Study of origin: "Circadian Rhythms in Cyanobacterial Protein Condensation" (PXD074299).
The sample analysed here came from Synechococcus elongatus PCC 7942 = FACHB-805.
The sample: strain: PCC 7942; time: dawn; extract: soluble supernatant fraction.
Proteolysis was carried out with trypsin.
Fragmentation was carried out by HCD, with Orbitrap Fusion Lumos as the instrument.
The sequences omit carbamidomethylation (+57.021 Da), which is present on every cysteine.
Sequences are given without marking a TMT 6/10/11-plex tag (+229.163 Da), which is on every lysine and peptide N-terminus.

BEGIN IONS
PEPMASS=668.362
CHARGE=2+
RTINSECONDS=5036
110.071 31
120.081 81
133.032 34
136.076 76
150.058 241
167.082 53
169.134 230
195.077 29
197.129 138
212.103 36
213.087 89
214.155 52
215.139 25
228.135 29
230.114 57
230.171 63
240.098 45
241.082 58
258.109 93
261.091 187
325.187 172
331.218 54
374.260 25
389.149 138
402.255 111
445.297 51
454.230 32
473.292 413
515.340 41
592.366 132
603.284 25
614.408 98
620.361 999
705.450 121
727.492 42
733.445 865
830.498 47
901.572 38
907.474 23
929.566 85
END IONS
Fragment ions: 150.06 is y1 +M; 603.28 is y5; 331.22 is b1 +T; 402.26 is b2 +A; 473.29 is b3 +A; 620.36 is b4 +F; 733.45 is b5 +L; 830.50 is b6 +P; 929.57 is b7 +V; 261.09 is y2-H2O; 389.15 is y3-H2O; 374.26 is a2; 445.30 is a3; 592.37 is a4; 705.45 is a5; 901.57 is a7; 169.13 is int PV-CO; 197.13 is int PV; 228.14 is int VQ; 230.11 is int QE-CO; 240.10 is int QE-H2O; 258.11 is int QE; 325.19 is int PVQ; 454.23 is int PVQE; 120.08 is imm F; 230.17 is whole tag
Possible sequences:
#1 TAAFLPVQEM (confident, 99%)
Calculated monoisotopic mass: 1334.7107 Da
Explained intensity: 87%
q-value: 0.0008
Source protein: Small ribosomal subunit protein bS1 (rpsA, P46228)
Protein's organism: Synechococcus sp.
Residues the ladder does not order: Q8-E9